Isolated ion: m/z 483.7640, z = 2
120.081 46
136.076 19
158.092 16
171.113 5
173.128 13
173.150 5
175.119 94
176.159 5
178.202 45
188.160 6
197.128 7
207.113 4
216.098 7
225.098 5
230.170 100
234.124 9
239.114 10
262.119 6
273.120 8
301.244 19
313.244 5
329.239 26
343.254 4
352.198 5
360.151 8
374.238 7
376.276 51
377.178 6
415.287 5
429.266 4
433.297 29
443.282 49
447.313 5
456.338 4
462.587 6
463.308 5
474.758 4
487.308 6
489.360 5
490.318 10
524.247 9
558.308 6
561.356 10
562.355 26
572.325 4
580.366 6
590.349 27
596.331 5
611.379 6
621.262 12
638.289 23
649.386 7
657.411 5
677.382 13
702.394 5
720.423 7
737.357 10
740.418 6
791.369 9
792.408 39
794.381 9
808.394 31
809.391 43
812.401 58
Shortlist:
* [TMT6plex]-VGGYADR 0.80
* something else 0.20
Explained peaks:
- 175.119: y1
- 524.247: y4
- 638.289: y6
- 329.239: b1
- 443.282: b3
- 677.382: b5
- 792.408: b6
- 158.092: y1-NH3
- 273.120: y2-NH3
- 621.262: y6-NH3
- 301.244: a1
- 415.287: a3
- 649.386: a5
- 474.758: prec-H2O^2
- 136.076: imm(Y)
- 230.170: intact tag

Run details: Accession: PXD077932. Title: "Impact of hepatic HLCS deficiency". Species sampled: Mus musculus. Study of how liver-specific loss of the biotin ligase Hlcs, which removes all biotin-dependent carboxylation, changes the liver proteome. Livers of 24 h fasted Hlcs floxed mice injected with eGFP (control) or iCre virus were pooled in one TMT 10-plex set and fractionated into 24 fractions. The sample: run type: fraction series; material: liver; genotype: Hlcs floxed; time: 24 h fasted; tmt mix: eGFP-injected control and iCre-injected Hlcs liver knockout; fraction: 14. Protease for the digest: trypsin. Fragmentation by HCD; spectra measured on Orbitrap Fusion Lumos.